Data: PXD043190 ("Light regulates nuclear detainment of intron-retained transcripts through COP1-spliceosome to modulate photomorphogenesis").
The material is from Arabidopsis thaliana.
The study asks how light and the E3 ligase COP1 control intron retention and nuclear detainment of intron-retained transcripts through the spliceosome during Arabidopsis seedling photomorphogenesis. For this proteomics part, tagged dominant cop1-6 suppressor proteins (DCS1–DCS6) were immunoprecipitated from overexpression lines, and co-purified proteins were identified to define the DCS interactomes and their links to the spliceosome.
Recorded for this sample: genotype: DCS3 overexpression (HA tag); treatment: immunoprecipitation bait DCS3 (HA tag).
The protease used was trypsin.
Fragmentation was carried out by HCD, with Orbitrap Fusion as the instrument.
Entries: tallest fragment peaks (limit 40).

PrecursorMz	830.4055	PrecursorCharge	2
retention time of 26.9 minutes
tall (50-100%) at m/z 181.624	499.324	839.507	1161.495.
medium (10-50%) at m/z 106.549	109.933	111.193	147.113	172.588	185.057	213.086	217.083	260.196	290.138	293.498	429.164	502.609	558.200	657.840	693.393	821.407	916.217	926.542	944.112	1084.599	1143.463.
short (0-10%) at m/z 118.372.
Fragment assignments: 147.113 y1; 260.196 y2; 499.324 y5; 839.507 y8; 926.542 y9; 1084.599 y11; 657.840 y13++; 217.083 b2; 1161.495 b11; 429.164 b4-H2O; 558.200 b5-H2O; 1143.463 b11-H2O; 821.407 prec-H2O++; 213.086 int(DP)
Peptide: ESETESASPKDPAALK
Probability: 99%
Modifications: none | Molecular formula: C69H114N18O29 | Theoretical neutral mass: 1658.7999 Da | Precursor mass error: -2.1 ppm | Cleavages seen: 8 of 15 | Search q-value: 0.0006 | Neutral mass: 1658.796 Da | Stretches of unproven order: E1-S2, T4-E5, S6-A7, P9-D11, P12-A14